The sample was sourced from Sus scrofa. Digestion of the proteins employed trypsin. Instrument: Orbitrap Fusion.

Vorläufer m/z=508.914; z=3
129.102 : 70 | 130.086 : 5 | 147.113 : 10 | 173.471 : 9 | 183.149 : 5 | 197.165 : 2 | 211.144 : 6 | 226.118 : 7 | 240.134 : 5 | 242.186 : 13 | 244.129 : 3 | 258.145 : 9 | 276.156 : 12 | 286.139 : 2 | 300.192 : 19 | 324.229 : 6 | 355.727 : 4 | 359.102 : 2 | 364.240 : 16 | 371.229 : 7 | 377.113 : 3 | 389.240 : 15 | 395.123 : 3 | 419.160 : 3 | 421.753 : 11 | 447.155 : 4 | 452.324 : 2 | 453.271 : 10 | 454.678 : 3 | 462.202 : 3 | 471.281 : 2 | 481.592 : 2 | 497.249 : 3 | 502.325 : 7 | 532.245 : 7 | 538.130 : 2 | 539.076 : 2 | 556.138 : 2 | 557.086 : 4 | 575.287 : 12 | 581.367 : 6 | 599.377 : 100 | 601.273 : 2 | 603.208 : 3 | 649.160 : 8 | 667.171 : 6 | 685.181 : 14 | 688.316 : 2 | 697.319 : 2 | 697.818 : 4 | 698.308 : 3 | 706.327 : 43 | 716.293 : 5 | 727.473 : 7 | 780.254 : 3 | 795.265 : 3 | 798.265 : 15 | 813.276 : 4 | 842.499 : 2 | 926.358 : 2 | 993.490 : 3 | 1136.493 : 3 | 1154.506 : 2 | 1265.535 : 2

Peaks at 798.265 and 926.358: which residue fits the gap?
Gap of 128.093 observed, consistent with residue mass 128.095 for lysine (K).

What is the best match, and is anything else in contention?
LKEC(cm)C(triox)DKPLLEK (prob. 90%)

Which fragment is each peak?
y1-H2O = 129.102, y1-NH3 = 130.086, y1 = 147.113, internal PL-CO = 183.149, internal PL = 211.144, b2 = 242.186, internal DK = 244.129, y2-H2O = 258.145, y2 = 276.156, y5++ = 300.192, internal PLL = 324.229, y6-NH3++ = 355.727, y6++ = 364.240, b3 = 371.229, y3 = 389.240, internal C(triox)DK = 395.123, internal KEC(cm) = 419.160, y7++ = 421.753, internal KPLL = 452.324, internal PLLE = 453.271, b7-H2O++ = 454.678, y8++ = 497.249, y4 = 502.325, b4 = 532.245, internal C(cm)C(triox)DK = 556.138, internal EC(cm)C(triox)D = 557.086, y5-H2O = 581.367, y5 = 599.377, y11-H2O++ = 697.319, y11-NH3++ = 697.818, y11++ = 706.327, y6 = 727.473, b6-H2O = 780.254, b6 = 798.265, y7 = 842.499, b7 = 926.358, y8 = 993.490, b9 = 1136.493, y9 = 1154.506, y10-H2O = 1265.535

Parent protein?
Albumin (ALB, P08835), residues 298 to 309 (not unique: other genes encoding it, 27).

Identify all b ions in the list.
b2, b3, b4, b6, b7 and b9.